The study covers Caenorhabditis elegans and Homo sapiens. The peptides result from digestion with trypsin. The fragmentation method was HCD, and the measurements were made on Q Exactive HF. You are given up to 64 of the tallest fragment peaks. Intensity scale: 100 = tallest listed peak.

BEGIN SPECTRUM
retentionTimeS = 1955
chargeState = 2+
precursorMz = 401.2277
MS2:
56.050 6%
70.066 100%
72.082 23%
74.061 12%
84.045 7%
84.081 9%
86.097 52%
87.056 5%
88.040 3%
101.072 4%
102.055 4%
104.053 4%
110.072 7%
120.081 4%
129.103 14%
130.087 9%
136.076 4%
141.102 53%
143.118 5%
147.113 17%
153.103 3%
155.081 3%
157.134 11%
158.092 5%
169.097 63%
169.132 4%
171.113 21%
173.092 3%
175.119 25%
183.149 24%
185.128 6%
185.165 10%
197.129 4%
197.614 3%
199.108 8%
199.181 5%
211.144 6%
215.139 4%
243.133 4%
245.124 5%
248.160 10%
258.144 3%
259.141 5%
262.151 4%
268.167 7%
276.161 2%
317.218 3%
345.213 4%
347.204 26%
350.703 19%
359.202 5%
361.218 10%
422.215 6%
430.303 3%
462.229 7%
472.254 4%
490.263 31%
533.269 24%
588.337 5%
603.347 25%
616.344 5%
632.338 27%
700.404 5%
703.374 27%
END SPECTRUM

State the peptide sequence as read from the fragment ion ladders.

The precursor m/z of 401.2277 at charge 2+ translates to a neutral mass of 800.441 Da.

y ladder, read from the C-terminal end, beginning with water plus a proton (19.018):
y1 175.119: +156.101 = R
y2 262.151: +87.032 = S
y3 361.218: +99.067 = V
y4 490.263: +129.045 = E
y5 603.347: +113.084 = L/I
y6 700.404: +97.057 = P
Mass difference, last y ion to MH+: 101.04 = T

Matched to TPIEVSR, 800.439 Da calc. Note that the steps do not separate L from I.

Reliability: 99%
Ion assignments: 70.066 immonium P | 86.097 immonium L/I | 490.263 y4 | 175.119 y1 | 603.347 y5 | 183.149 internal PI-CO | 72.082 immonium V | 171.113 a2 | 350.703 y6 2+ | 74.061 a1 | 361.218 y3 | 199.108 b2 | 84.045 immonium E-H2O | 211.144 internal PI | 700.404 y6 | 158.092 y1-NH3 | 245.124 y2-NH3 | 215.139 internal IE-CO | 472.254 y4-H2O | 243.133 internal IE | 102.055 immonium E | 262.151 y2